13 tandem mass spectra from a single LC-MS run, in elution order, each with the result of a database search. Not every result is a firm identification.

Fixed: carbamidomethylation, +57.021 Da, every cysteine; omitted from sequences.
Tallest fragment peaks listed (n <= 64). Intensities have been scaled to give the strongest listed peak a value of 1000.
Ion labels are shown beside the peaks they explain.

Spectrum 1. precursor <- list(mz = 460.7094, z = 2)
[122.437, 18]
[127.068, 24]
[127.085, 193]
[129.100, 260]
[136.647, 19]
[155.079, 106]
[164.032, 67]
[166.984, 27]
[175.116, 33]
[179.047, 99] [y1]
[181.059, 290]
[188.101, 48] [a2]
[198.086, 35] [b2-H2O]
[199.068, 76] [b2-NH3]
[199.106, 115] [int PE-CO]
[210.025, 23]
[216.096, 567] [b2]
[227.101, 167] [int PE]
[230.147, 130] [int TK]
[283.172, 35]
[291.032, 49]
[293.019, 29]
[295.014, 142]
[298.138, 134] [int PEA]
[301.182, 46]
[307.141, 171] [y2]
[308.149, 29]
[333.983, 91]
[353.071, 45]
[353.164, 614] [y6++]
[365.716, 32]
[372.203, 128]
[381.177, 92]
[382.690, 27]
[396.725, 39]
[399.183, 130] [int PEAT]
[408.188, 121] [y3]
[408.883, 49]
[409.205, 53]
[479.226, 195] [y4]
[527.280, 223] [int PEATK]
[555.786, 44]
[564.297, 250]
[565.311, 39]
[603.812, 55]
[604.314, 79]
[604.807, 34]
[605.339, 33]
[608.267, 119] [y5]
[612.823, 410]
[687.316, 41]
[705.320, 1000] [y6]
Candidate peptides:
1. SQPEATKC 98%
Observed mass: 919.404 Da

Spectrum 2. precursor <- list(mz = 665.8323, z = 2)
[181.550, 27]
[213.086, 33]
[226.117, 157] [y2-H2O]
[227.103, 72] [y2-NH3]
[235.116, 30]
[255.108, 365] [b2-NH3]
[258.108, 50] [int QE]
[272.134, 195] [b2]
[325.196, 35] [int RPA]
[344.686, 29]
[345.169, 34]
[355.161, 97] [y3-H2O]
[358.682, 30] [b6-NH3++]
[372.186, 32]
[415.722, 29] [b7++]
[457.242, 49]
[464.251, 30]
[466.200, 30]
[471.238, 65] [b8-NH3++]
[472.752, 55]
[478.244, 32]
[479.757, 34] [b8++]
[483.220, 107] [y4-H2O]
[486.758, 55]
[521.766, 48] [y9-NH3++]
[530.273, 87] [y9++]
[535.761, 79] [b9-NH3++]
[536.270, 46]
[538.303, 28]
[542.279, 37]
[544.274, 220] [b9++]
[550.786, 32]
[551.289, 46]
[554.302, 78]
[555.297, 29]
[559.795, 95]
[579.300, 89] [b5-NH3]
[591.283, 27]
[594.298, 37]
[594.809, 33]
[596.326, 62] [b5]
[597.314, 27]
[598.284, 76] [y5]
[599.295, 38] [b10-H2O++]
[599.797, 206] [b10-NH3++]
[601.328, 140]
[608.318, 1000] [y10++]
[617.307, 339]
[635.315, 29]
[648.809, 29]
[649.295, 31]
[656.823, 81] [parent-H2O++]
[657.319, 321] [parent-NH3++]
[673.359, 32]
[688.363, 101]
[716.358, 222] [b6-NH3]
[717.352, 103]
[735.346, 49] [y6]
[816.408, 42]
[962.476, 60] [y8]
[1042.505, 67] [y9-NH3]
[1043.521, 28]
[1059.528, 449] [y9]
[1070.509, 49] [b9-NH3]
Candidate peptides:
1. DRPARHPQEQP 90%
Observed mass: 1329.650 Da

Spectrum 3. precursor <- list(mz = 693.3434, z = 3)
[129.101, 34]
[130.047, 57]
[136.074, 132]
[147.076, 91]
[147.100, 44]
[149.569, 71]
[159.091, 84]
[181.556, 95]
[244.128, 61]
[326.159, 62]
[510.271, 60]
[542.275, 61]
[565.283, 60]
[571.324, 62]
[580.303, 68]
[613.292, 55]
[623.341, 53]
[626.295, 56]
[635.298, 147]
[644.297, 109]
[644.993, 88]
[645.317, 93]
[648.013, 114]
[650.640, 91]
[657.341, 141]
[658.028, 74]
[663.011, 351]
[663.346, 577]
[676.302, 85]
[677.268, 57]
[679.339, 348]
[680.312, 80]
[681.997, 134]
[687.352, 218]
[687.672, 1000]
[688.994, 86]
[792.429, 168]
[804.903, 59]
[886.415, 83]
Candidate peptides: unknown
Observed mass: 2077.008 Da

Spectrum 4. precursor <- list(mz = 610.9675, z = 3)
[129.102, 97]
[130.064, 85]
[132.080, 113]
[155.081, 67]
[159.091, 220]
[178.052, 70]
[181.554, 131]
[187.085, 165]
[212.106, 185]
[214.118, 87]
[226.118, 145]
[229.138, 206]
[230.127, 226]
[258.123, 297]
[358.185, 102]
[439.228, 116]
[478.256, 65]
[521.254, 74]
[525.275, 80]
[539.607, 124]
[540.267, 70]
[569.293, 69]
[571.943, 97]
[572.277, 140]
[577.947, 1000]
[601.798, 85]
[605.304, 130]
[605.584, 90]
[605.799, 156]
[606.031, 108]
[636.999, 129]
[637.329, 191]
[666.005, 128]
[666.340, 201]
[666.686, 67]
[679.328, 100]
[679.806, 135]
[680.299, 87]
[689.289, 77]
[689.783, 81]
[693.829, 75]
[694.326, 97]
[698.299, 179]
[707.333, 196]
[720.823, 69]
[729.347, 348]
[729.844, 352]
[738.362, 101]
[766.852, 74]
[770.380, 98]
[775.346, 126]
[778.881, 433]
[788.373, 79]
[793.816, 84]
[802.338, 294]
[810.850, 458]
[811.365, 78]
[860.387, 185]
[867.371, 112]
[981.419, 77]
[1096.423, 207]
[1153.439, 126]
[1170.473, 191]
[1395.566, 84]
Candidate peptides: not identified
Observed mass: 1829.881 Da

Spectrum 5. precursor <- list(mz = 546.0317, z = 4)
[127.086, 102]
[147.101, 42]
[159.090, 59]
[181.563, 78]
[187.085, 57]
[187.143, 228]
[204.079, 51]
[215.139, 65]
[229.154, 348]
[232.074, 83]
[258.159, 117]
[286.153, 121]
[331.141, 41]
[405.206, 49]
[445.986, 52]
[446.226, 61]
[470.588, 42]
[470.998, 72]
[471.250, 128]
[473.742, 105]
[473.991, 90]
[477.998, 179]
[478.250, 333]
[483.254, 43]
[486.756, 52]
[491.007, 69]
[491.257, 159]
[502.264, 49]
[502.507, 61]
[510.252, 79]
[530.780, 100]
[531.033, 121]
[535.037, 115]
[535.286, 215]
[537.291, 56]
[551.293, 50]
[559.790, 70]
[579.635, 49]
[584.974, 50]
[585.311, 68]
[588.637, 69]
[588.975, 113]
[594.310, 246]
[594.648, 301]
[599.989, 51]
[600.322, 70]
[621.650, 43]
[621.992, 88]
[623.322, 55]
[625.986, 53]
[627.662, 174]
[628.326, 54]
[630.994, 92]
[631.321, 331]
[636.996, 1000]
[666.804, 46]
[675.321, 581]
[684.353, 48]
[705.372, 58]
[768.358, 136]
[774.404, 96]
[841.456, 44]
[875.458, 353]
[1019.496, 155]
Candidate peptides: no confident match
Observed mass: 2180.098 Da

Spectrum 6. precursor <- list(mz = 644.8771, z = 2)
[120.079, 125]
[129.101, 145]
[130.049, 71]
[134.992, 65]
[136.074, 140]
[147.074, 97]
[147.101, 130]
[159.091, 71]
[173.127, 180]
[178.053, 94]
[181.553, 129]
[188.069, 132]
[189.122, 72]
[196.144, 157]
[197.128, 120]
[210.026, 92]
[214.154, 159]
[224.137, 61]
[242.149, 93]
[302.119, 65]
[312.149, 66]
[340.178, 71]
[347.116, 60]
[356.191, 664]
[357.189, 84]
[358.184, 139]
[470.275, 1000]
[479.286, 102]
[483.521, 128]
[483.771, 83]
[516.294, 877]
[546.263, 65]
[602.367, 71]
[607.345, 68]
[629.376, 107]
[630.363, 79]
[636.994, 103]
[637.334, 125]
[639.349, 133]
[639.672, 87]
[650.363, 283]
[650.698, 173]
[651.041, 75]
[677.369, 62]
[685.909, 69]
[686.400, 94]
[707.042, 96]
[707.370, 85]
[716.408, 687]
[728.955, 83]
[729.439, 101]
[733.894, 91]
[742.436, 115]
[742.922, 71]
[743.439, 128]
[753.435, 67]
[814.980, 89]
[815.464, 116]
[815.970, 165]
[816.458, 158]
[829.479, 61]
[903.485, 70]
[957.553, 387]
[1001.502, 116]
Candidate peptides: not identified
Observed mass: 1287.740 Da

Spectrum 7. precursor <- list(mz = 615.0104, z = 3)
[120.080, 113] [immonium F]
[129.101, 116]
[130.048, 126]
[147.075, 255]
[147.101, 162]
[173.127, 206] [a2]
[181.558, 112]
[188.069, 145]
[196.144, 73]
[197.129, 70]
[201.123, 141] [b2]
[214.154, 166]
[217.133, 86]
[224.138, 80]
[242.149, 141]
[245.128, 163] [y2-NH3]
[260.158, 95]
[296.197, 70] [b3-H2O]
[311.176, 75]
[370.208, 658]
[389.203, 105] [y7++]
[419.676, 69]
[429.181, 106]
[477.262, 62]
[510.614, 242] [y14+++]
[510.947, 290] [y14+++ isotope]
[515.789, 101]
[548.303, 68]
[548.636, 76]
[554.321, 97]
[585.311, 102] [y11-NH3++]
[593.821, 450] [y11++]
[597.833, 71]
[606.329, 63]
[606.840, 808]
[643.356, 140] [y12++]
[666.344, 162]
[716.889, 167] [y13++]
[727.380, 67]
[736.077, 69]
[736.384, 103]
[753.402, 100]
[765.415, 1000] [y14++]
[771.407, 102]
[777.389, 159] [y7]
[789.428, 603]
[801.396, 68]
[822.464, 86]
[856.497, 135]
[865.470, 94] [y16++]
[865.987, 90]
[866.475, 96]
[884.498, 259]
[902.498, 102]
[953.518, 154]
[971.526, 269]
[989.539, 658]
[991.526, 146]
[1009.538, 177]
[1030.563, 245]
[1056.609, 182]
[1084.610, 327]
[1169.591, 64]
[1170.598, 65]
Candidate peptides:
1. LSLPFVPGRVPPSSFSR 90%
Observed mass: 1842.009 Da

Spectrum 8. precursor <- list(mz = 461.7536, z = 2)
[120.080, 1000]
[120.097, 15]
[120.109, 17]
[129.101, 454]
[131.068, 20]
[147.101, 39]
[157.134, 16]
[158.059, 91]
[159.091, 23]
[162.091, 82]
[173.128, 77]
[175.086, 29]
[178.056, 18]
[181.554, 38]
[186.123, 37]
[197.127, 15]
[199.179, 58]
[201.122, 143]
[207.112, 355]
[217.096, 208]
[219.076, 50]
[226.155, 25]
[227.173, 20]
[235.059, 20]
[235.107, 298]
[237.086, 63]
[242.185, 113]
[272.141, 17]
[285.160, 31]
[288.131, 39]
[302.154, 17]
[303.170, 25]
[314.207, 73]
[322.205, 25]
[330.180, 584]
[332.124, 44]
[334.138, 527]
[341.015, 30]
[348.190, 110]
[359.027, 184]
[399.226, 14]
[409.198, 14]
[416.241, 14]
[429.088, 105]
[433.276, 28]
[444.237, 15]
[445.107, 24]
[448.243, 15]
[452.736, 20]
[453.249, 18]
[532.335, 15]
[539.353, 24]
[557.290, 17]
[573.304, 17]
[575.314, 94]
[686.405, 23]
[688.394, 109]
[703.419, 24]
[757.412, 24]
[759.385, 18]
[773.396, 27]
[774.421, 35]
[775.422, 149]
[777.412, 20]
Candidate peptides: unidentified
Observed mass: 921.493 Da

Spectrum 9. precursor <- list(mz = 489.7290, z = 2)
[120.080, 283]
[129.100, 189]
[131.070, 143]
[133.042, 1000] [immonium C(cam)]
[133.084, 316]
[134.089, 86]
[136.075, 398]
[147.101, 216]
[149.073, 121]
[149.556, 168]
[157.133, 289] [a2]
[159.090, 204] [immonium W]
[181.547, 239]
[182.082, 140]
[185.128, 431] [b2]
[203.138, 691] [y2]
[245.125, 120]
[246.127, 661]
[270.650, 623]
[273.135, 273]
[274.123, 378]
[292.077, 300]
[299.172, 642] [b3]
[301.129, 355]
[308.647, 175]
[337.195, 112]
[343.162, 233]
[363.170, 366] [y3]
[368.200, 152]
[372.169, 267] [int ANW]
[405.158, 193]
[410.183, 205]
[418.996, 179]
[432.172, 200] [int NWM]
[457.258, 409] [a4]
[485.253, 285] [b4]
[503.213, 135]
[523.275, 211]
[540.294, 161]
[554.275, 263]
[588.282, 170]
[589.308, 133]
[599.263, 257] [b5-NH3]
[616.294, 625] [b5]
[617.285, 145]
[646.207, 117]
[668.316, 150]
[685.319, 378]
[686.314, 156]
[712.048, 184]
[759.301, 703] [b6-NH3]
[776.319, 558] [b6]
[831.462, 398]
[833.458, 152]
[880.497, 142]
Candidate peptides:
1. LANWMCLA 85%
Observed mass: 977.443 Da

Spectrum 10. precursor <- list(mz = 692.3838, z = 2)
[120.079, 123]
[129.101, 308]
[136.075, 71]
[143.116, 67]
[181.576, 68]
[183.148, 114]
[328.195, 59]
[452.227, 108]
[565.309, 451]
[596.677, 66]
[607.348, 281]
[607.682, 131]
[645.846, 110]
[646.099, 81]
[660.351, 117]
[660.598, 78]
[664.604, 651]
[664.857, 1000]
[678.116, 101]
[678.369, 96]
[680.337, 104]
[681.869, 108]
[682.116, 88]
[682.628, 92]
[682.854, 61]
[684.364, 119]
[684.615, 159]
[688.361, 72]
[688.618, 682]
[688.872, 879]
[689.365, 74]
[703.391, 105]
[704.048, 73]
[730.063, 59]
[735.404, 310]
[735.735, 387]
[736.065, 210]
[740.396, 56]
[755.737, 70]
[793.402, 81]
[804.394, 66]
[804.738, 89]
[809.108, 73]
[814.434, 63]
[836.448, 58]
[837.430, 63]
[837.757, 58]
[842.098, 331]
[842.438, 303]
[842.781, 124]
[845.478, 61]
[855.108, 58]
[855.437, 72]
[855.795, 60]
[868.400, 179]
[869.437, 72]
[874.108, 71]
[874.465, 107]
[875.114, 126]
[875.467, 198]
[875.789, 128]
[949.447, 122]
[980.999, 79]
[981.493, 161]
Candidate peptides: no peptide assigned
Observed mass: 1382.753 Da

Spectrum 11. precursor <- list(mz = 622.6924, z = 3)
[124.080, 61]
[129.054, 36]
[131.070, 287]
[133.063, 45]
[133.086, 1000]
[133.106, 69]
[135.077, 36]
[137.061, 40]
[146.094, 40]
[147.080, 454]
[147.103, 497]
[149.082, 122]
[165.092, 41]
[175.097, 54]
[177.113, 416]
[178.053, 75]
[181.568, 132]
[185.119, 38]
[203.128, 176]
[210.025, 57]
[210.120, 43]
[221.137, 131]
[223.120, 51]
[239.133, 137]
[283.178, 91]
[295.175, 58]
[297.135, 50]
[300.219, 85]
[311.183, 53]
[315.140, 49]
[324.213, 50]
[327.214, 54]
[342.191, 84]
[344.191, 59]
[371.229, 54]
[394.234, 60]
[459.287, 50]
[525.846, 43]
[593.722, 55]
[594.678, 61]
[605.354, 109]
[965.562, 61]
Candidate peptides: unidentified
Observed mass: 1865.055 Da

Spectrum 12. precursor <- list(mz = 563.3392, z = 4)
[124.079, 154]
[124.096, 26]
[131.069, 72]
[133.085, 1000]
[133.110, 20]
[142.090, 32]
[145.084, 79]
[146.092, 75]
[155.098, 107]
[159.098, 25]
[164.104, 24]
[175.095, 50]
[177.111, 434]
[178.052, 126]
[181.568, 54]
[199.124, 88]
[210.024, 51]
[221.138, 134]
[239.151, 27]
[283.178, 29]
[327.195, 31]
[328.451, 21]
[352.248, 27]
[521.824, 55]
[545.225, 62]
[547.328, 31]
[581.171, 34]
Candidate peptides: unidentified
Observed mass: 2249.328 Da

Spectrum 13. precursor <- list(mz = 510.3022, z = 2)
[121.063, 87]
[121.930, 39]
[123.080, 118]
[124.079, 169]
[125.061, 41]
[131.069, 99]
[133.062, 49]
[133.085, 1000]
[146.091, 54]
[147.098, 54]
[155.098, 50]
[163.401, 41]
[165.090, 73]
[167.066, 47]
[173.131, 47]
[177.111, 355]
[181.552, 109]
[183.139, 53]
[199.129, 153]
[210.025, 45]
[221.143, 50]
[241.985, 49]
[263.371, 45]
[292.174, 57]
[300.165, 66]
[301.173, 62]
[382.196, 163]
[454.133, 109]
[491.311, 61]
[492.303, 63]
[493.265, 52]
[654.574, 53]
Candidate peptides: unknown
Observed mass: 1018.590 Da

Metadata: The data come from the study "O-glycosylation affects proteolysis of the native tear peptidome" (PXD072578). The sample was sourced from Homo sapiens. Sample details: material: tear fluid; extract: endogenous peptides (10 kDa filtrate). Enzyme: none (no digestion step). MS2 spectra: HCD, acquired on Orbitrap Eclipse.